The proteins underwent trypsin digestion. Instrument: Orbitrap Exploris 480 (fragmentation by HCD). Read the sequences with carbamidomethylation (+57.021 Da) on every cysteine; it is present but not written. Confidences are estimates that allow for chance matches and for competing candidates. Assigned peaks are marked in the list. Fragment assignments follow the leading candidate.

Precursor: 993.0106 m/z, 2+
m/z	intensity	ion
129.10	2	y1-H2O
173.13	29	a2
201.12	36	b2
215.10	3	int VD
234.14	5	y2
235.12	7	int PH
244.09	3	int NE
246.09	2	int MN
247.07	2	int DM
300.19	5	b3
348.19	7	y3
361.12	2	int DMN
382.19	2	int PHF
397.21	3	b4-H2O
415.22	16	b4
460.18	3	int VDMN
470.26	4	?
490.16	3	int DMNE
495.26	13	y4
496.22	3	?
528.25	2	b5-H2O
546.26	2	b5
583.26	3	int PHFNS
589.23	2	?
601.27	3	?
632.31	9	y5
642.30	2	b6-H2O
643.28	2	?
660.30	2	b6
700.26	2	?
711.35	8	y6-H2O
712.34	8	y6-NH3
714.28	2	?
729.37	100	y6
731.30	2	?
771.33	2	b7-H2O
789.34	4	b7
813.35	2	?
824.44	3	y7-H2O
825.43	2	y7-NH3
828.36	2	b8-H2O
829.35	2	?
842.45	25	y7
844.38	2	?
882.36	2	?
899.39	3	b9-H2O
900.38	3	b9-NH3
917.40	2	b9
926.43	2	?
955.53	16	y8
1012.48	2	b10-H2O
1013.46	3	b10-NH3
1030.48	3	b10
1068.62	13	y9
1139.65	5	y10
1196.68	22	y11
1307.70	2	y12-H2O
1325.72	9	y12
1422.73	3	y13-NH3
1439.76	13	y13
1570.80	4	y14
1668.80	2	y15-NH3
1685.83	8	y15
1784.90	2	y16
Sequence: SIVDMNEGALLLPHFNSK, 0.99
Modified residues: none
Molecular formula: C88H141N23O27S
Calculated mass: 1984.0088 Da
Precursor mass error: -1.1 ppm
Share of listed intensity explained: 94%
Backbone bonds with an ion: 15 of 17
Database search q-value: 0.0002
Specificity: one end was not made by the enzyme
Order taken from the database: S1-I2, S17-K18